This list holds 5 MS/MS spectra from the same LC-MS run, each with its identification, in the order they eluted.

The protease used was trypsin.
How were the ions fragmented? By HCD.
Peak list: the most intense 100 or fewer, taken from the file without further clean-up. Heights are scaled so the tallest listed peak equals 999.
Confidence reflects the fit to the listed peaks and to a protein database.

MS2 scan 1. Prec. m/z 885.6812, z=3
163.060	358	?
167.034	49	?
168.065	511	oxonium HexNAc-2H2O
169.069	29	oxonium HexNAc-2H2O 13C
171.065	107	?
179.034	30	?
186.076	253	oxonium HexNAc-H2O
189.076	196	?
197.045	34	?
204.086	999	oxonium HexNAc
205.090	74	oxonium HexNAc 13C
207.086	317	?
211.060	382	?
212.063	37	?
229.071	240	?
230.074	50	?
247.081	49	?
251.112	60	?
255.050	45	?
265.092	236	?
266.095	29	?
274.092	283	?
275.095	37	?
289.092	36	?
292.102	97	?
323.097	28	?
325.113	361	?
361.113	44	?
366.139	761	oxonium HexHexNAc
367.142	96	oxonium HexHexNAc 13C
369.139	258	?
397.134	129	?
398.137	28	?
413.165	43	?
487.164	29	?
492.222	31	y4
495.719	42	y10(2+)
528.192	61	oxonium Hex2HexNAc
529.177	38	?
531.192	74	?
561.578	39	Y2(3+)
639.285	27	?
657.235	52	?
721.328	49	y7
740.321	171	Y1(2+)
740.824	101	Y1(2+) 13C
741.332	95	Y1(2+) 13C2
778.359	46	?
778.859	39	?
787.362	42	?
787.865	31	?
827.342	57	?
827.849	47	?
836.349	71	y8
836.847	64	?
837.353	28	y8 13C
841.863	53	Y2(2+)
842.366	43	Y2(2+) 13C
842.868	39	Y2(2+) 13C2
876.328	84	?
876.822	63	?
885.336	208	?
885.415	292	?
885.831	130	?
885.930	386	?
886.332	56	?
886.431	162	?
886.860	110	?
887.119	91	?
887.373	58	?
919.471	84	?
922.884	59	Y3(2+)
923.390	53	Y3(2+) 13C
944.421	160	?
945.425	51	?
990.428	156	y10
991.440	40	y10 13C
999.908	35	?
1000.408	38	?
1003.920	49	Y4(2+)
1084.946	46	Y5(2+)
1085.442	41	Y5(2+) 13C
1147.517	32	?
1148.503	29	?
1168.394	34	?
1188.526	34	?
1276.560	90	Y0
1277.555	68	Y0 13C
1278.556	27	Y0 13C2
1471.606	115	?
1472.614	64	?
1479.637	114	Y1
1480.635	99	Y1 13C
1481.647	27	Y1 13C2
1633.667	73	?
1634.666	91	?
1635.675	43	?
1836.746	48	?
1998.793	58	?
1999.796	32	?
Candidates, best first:
- NATPGDTGAGC[+57.0215]QK, glycosylated (about 1378 Da of glycan, composition uncertain) 90%

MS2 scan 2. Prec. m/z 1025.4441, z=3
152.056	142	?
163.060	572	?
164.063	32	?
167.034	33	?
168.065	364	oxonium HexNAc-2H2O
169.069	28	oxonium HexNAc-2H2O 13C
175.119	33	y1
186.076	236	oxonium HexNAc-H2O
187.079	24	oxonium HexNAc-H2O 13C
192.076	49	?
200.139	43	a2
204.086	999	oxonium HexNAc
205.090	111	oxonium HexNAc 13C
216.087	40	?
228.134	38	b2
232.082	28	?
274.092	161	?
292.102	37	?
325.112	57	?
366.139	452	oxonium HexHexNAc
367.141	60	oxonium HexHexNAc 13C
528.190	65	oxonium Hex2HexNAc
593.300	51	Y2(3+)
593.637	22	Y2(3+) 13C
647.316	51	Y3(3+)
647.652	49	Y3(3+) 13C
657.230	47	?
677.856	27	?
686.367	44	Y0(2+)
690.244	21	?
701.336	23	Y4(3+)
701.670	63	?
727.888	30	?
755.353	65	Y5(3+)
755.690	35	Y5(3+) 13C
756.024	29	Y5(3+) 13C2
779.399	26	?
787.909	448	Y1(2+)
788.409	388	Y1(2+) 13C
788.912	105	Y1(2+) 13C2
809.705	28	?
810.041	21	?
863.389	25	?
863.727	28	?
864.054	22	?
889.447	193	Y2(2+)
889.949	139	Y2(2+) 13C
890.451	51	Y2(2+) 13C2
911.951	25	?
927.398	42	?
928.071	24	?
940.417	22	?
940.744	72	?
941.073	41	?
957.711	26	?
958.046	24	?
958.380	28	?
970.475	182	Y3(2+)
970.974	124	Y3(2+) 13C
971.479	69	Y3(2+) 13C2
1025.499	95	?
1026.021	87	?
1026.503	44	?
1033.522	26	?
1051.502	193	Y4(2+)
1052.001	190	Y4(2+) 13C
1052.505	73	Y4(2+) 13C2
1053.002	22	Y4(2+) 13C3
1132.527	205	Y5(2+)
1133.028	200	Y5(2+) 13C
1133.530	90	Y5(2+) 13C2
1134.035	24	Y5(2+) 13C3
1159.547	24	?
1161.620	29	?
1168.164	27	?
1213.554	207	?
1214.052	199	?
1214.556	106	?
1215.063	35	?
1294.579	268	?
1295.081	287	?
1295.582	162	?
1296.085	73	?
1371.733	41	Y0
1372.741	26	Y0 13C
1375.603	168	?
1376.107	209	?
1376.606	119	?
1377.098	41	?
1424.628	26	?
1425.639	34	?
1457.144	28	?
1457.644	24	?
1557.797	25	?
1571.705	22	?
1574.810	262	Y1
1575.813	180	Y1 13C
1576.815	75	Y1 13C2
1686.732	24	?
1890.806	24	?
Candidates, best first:
- NLADKGNQTAAIR carrying about 1703 Da of N-glycan of unsettled composition 90%

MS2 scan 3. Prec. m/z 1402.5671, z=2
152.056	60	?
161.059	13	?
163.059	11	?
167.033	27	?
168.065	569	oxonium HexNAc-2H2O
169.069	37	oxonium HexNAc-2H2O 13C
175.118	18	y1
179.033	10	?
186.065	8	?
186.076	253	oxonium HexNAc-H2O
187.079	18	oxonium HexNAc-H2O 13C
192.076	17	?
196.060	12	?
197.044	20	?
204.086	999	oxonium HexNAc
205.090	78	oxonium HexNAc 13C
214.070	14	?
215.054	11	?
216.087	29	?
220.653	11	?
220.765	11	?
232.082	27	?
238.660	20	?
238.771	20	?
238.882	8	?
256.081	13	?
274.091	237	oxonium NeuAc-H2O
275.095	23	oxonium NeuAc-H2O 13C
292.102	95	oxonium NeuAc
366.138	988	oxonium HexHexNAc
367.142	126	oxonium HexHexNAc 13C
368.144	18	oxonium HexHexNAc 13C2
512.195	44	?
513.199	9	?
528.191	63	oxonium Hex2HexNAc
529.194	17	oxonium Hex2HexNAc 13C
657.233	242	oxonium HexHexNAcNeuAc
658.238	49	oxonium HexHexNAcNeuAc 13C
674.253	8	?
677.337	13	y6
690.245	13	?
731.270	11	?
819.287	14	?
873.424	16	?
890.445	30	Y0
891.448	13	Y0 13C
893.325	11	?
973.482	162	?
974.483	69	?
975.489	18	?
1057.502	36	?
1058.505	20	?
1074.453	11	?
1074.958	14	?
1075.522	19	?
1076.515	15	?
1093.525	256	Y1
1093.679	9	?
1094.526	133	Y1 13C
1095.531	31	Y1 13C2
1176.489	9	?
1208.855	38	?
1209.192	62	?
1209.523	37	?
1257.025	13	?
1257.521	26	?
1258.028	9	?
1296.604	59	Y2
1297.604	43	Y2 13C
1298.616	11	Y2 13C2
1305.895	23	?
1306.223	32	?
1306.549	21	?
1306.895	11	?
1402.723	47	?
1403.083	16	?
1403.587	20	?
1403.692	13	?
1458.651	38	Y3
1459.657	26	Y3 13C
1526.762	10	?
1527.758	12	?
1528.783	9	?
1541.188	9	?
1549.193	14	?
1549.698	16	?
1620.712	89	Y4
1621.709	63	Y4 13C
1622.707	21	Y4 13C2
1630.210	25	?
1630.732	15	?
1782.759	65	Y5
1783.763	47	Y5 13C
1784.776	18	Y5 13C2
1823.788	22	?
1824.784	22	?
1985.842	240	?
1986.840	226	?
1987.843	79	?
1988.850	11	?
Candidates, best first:
- NVSWATGR with an N-glycan of about 1914 Da, composition not settled 90%

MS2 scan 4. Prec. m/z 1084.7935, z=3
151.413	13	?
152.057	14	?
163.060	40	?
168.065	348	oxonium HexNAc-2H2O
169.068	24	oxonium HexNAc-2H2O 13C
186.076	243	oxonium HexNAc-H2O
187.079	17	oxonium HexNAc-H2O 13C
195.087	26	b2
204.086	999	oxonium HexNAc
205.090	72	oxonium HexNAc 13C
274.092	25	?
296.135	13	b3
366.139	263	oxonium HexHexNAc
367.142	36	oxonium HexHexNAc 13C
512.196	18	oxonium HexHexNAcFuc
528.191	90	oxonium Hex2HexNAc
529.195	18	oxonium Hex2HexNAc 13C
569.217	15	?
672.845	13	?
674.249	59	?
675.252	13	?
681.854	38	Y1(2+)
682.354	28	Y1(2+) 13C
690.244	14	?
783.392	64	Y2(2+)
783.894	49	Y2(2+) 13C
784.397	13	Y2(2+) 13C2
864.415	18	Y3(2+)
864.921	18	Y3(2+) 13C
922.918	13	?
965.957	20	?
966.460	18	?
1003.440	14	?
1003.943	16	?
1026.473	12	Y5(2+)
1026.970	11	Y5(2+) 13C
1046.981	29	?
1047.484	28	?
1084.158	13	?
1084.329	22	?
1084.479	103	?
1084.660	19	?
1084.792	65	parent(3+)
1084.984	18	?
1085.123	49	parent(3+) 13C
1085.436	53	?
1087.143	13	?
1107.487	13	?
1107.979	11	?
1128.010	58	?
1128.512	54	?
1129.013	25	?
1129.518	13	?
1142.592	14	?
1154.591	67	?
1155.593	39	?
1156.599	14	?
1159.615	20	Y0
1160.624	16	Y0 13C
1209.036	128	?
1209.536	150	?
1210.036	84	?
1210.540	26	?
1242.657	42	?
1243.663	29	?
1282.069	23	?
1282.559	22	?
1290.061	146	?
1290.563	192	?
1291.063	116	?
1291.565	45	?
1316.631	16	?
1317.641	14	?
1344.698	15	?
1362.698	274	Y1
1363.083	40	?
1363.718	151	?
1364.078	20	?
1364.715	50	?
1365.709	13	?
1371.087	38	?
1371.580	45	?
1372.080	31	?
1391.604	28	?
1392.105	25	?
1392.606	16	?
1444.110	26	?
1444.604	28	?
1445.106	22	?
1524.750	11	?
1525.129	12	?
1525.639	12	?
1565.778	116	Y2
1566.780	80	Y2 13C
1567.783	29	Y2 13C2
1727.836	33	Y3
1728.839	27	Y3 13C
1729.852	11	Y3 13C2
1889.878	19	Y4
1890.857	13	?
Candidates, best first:
- GHTLTLN[+2092.7452]FTR 90%
Bond coverage: 2 of 9 | Residues the ladder does not order: G1-H2, L4-R10

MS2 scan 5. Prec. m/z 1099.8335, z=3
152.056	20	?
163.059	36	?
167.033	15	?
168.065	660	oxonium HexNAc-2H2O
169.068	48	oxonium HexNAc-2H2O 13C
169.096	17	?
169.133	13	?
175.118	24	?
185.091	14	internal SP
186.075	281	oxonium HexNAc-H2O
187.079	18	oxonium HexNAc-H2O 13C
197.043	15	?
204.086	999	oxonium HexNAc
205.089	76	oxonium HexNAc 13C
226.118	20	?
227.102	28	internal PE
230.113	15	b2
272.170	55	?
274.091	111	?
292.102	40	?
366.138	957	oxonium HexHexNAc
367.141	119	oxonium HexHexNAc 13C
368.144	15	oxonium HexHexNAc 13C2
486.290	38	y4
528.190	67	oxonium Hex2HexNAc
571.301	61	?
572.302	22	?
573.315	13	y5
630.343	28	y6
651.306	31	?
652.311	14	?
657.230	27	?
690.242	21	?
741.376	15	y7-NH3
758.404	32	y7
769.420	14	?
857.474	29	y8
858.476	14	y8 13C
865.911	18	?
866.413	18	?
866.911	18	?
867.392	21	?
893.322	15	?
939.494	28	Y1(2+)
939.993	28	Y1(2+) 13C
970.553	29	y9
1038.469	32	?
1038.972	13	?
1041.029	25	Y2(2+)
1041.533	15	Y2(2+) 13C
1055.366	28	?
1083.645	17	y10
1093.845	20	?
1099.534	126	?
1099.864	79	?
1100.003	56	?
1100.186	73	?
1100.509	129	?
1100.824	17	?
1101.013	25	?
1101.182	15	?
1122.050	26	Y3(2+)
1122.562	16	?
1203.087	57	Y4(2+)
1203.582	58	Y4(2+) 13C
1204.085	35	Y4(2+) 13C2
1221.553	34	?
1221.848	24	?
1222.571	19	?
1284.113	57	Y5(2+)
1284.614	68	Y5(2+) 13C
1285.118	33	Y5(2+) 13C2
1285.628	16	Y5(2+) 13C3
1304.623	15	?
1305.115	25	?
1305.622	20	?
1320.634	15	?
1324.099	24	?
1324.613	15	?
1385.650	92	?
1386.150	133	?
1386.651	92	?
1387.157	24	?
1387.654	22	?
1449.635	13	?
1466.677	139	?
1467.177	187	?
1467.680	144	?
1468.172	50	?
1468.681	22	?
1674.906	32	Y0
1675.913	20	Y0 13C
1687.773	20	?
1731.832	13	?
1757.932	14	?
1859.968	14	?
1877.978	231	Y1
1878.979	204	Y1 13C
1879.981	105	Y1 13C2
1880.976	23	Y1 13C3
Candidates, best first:
- TQNFTLLVQGSPELK plus an N-glycan near 1623 Da; its composition is open 90%